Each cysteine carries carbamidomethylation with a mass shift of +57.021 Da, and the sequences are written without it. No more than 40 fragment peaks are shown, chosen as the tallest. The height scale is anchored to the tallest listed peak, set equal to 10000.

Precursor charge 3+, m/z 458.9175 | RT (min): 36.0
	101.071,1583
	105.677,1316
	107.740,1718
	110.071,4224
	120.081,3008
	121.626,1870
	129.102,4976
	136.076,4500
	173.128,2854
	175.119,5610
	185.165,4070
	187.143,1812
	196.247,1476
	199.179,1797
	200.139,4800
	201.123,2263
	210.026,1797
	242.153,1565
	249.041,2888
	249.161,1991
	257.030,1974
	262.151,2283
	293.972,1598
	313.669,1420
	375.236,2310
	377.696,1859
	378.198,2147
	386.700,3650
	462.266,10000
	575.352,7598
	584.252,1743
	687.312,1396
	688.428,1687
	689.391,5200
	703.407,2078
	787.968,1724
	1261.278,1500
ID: HKYEEILSSLR
Certainty: 0.98
PTMs: none | Chemical formula: C61H99N17O19 | Monoisotopic mass: 1373.7303 Da | Explained intensity: 35% | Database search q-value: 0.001 | Precursor neutral mass: 1373.731 Da | Residues the ladder does not order: H1-E5, S9-L10
Peak identities:
  175.119 y1
  375.236 y3
  462.266 y4
  575.352 y5
  688.428 y6
  687.312 b5
  110.071 imm. H
  136.076 imm. Y

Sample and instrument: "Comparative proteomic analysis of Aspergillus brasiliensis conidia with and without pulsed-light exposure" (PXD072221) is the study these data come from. Derived from Aspergillus brasiliensis CBS 101740. Experimental condition: strain: CBS 101740; material: conidia; treatment: untreated control; dose: 0 J/cm2. Enzyme: trypsin. Instrument for these spectra: Q Exactive HF.